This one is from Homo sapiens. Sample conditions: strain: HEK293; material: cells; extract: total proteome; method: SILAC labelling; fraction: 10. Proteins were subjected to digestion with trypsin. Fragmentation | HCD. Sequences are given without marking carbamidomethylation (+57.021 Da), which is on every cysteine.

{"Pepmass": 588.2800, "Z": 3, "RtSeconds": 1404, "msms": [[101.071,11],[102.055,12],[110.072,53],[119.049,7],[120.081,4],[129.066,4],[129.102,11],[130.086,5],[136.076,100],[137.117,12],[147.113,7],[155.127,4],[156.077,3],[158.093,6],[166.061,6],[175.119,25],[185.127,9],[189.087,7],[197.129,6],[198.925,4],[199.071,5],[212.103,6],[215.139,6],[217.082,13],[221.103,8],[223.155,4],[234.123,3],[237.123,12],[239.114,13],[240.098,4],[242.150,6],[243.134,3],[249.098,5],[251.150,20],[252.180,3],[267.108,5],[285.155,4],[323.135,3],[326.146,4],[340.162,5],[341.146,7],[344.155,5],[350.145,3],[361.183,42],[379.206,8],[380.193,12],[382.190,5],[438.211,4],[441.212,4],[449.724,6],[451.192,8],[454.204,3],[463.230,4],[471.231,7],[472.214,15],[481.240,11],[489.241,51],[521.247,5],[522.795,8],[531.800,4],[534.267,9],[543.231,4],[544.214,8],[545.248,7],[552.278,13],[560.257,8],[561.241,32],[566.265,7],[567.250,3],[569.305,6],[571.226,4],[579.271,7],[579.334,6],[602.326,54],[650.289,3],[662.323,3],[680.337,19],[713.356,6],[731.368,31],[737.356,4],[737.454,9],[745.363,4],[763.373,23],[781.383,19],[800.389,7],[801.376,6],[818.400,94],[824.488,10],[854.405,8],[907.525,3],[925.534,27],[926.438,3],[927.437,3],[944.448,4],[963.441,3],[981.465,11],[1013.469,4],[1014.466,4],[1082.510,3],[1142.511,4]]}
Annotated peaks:
| m/z | ion |
|---|---|
| 101.071 | imm(Q) |
| 102.055 | imm(E) |
| 110.072 | imm(H) |
| 136.076 | imm(Y) |
| 158.093 | y1-NH3 |
| 175.119 | y1 |
| 189.087 | internal SE-CO |
| 199.071 | internal SE-H2O |
| 215.139 | a2 |
| 217.082 | internal SE |
| 221.103 | internal HT-H2O |
| 239.114 | internal HT |
| 242.150 | internal LQ |
| 243.134 | b2 |
| 249.098 | internal EH-H2O |
| 267.108 | internal EH |
| 344.155 | y3-NH3 |
| 361.183 | y3 |
| 380.193 | b3 |
| 382.190 | b7-H2O²⁺ |
| 438.211 | internal HTAQ |
| 463.230 | b4-H2O |
| 471.231 | y4-H2O |
| 472.214 | y4-NH3 |
| 481.240 | b4 |
| 489.241 | y4 |
| 534.267 | b5-H2O |
| 552.278 | b5 |
| 602.326 | y5 |
| 662.323 | b6-H2O |
| 680.337 | b6 |
| 713.356 | y6-H2O |
| 731.368 | y6 |
| 763.373 | b7-H2O |
| 781.383 | b7 |
| 800.389 | y7-H2O |
| 801.376 | y7-NH3 |
| 818.400 | y7 |
| 926.438 | b8-H2O |
| 927.437 | b8-H2O 13C |
| 944.448 | b8 |
| 981.465 | y8 |
| 1013.469 | b9-H2O |
| 1014.466 | b9-H2O 13C |
| 1082.510 | y9 |
| 1142.511 | b10-H2O |
Ranked matches:
- LEHTAQTYSELQGER as its M+1 isotope	probable
Mods: none
Chemical formula: C74H116N22O28
Theoretical neutral mass: 1760.8329 Da
Protein match: E3 ubiquitin-protein ligase UBR5 (UBR5, O95071)
Species: Homo sapiens
Measured neutral mass: 1761.818 Da (M+1 peak)